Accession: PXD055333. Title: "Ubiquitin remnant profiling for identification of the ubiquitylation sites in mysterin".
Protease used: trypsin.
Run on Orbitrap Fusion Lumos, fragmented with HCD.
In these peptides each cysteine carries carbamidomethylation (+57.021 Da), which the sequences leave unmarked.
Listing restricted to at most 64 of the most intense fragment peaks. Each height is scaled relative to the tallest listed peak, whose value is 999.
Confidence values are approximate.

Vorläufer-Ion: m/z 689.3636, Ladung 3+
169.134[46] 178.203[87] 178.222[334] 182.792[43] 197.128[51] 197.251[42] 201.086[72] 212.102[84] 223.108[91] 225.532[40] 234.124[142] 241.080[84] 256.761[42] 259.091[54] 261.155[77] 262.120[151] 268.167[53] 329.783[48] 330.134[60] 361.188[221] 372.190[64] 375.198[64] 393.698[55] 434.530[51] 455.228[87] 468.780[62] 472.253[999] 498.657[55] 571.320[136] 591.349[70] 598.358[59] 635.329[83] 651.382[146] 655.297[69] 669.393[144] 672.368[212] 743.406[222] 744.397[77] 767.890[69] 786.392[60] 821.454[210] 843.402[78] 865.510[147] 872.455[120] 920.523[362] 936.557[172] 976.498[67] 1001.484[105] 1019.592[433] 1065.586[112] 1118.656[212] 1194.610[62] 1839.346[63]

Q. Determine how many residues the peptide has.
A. Number of residues: 18.

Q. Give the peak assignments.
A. internal PV-CO (169.134) | internal PV (197.128) | internal AE (201.086) | internal PN (212.102) | internal EE-H2O (241.080) | internal EE (259.091) | y2 (261.155) | internal APV (268.167) | b2 (372.190) | y3 (375.198) | y4-NH3 (455.228) | b8(2+) (468.780) | y4 (472.253) | y5 (571.320) | b4 (598.358) | b5-H2O (651.382) | internal PVAEEE (655.297) | b5 (669.393) | y6 (672.368) | y7 (743.406) | b7 (865.510) | y8 (872.455) | b8 (936.557) | y9 (1001.484) | b9 (1065.586)

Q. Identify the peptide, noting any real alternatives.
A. EK(gg)LIAPVAEEEATVPNNK
ID confidence: 0.99
Alternative assignments: none in contention